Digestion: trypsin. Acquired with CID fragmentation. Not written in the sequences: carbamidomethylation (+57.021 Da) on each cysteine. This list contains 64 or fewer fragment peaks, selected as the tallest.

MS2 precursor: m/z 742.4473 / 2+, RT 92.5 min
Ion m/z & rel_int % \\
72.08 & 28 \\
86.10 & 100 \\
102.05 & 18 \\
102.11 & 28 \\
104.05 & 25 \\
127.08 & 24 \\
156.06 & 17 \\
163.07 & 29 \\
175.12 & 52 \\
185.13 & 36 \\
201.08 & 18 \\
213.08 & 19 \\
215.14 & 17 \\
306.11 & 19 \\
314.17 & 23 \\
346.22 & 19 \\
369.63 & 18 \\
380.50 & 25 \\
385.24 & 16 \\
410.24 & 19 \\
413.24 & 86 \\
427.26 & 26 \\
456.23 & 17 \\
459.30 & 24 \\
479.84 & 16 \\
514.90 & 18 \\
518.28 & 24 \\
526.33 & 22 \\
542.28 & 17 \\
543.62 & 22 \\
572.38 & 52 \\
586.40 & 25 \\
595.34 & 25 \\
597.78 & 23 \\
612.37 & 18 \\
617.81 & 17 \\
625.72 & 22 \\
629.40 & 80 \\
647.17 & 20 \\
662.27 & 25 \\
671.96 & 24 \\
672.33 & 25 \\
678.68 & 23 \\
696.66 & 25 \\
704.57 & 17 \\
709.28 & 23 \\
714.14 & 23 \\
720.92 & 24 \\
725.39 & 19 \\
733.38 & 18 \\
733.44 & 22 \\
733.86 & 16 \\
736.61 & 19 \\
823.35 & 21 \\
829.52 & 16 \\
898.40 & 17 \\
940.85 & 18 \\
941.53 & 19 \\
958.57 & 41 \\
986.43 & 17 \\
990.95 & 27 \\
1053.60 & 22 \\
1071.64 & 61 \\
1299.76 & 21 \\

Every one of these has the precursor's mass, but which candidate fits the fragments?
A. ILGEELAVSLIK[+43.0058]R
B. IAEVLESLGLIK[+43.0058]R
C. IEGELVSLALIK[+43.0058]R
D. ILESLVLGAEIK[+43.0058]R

Select B (IAEVLESLGLIK[+43.0058]R).

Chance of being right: 0.90
Peak labels: immonium L/I at 86.10; b4+ at 413.24; y5+ at 629.40; y9+ at 1071.64; y4+ at 572.38; y1+ at 175.12; y8+ at 958.57; b2+ at 185.13; immonium V at 72.08; y3+ at 459.30; b3+ at 314.17; b5+ at 526.33; precursor-H2O++ at 733.44; y11+ at 1299.76; y2+ at 346.22; y8-NH3+ at 941.53; y5-NH3+ at 612.37; immonium E at 102.05; a4+ at 385.24; y7+ at 829.52